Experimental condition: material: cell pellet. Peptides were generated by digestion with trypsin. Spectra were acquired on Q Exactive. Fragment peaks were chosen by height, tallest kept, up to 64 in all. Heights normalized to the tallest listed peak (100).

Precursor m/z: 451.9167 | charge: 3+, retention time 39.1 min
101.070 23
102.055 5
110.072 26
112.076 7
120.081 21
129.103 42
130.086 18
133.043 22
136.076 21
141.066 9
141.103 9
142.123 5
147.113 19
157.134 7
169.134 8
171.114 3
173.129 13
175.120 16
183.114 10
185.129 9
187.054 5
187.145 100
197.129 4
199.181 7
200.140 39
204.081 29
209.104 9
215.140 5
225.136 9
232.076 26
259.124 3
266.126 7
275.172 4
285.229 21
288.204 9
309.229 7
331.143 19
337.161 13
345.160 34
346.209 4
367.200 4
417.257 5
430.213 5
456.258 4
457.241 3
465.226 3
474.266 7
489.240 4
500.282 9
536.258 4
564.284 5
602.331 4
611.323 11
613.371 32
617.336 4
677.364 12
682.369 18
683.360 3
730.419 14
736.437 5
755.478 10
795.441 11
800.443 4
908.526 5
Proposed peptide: TLC[Carbamidomethyl]ALIAHQAGAK, confident, 99%
Formula: C58H100N18O17S; Theoretical neutral mass: 1352.7235 Da; Cleavages seen: 9 of 12; Protein: Alpha/beta hydrolase (FUT82_04510, A0A0B7GWL1); Position in protein: 91-103; Neutral mass: 1352.728 Da
Labelled peaks:
imm. Q: 101.070
imm. H: 110.072
y1-H2O: 129.103
y1-NH3: 130.086
imm. C(cam): 133.043
y1: 147.113
a2: 187.145
b2-H2O: 197.129
y2-H2O: 200.140
b2: 215.140
y3: 275.172
int. AHQ: 337.161
int. LC[Carbamidomethyl]A: 345.160
y4: 346.209
y5-NH3: 457.241
y5: 474.266
y6: 611.323
y7: 682.369
y8: 795.441
y9: 908.526